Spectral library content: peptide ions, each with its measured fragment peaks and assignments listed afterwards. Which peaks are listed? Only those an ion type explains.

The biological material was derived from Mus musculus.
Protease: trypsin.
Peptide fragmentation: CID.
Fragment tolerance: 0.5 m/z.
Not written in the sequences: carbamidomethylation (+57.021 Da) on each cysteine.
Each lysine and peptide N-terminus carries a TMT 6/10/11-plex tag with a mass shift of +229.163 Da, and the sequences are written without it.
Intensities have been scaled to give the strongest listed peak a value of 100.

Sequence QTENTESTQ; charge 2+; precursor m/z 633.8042
624.8  100% <precursor-H2O²⁺>
1120.5  47% <b8>
932.3  37% <b6>
1019.4  21% <b7>
335.2  15% <y3>
248.2  7% <y2>
803.2  6% <b5>
464.2  4% <y4>
588.3  4% <b3>
317.2  3% <y3-H2O>
933.4  3% <b6+i>
702.3  3% <b4>
679.2  3% <y6>
565.2  3% <y5>
358.2  2% <b1>
1102.5  1% <b8-H2O>
Chance of being right: 99%

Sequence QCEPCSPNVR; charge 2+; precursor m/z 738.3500
829.2  100% <y7>
647.2  86% <b3>
729.6  62% <precursor-H2O²⁺>
1118.4  37% <y9>
991.3  37% <b6>
358.2  19% <b1>
619.2  16% <a3>
1301.5  15% <b9>
904.3  14% <b5>
958.4  14% <y8>
485.3  13% <y4>
1202.3  12% <b8>
518.1  11% <b2>
830.3  8% <y7+i>
330.3  7% <a1>
572.2  7% <y5>
963.3  6% <a6>
973.2  5% <b6-H2O>
648.2  4% <b3+i>
Chance of being right: 99%

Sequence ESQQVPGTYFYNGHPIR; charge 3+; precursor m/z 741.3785
711.8  100% <y12²⁺>
801.2  86% <b5>
702.2  58% <b4>
802.1  36% <b5+i>
919.6  35% <b14²⁺>
735.5  29% <precursor-H2O³⁺>
1421.4  22% <y12>
385.1  21% <y3>
703.1  18% <b4+i>
856.1  14% <y7>
1003.2  10% <y8>
693.1  10% <y6>
579.1  8% <y5>
574.0  8% <b3>
1024.8  8% <b16²⁺>
634.6  7% <y10²⁺>
502.5  7% <y8²⁺>
857.2  7% <y7+i>
Chance of being right: 99%